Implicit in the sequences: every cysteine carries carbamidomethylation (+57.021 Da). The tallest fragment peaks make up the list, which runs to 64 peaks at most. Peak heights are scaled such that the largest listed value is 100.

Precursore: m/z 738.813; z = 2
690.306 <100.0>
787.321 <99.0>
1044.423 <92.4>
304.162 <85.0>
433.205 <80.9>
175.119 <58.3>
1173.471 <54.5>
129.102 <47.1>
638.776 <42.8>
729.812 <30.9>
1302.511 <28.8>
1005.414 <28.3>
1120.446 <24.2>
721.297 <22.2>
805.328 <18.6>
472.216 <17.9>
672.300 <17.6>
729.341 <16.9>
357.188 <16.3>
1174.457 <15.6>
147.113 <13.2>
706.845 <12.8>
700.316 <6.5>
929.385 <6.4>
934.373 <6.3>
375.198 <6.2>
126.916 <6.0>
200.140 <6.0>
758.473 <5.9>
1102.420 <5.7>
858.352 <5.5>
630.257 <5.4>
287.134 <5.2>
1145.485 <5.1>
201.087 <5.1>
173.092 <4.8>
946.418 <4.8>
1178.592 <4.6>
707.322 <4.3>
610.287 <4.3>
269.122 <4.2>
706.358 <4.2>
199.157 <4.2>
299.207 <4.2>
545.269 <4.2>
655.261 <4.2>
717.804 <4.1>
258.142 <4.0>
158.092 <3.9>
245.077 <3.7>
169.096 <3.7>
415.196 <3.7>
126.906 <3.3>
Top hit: AERDAEDAADEER (prob. 0.99)
Theoretical neutral mass: 1475.6124 Da; Explained intensity: 79%; Bonds covered: 10 of 12; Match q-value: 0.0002
Explained peaks: 690.306 = y6, 787.321 = b7, 1044.423 = b10, 304.162 = y2, 433.205 = y3, 175.119 = y1, 1173.471 = b11, 638.776 = y11++, 729.812 = parent-H2O++, 1302.511 = b12, 1005.414 = y9, 1120.446 = y10, 805.328 = y7, 472.216 = b4, 672.300 = b6, 357.188 = b3, 934.373 = y8, 1102.420 = y10-H2O, 858.352 = b8, 630.257 = y11-NH3++, 287.134 = y2-NH3, 201.087 = b2, 173.092 = a2, 158.092 = y1-NH3, 245.077 = internal-ED, 415.196 = y3-H2O

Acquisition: Digestion protease: trypsin. Precursor fragmentation: HCD.